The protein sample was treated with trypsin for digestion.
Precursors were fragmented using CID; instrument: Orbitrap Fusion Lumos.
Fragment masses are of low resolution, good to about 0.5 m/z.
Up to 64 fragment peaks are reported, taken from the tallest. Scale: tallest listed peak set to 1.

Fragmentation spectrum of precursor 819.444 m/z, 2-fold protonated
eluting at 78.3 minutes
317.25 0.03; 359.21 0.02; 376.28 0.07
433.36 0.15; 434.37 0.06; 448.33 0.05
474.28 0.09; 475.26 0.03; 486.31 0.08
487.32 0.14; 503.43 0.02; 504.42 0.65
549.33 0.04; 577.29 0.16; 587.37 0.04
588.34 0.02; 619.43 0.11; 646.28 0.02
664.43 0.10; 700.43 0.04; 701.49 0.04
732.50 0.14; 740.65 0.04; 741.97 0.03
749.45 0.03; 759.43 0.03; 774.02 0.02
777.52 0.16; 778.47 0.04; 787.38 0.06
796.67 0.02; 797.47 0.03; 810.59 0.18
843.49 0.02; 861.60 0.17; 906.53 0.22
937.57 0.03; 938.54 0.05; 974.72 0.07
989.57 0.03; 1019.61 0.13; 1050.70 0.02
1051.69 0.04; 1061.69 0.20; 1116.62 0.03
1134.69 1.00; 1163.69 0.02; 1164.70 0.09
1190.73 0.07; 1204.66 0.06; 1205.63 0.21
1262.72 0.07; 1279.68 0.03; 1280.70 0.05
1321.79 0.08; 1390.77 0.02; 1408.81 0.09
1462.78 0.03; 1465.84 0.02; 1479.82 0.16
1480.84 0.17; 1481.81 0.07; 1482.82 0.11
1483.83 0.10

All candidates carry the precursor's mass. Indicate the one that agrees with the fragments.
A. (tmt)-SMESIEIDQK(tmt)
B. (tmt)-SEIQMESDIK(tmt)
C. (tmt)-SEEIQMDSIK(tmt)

Option A. Matches among the b and y ions: 19 for A, 4 for B and 4 for C.

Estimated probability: 99%
Marked peaks:
376.28	y1
504.42	y2
619.43	y3
732.50	y4
861.60	y5
974.72	y6
1061.69	y7
1190.73	y8
1321.79	y9
317.25	b1
448.33	b2
577.29	b3
664.43	b4
777.52	b5
906.53	b6
1019.61	b7
1134.69	b8
1262.72	b9
486.31	y2-H2O
487.32	y2-NH3
843.49	y5-H2O
759.43	b5-H2O
1116.62	b8-H2O
549.33	a3
749.45	a5
810.59	precursor-H2O++
778.47	b5 M+1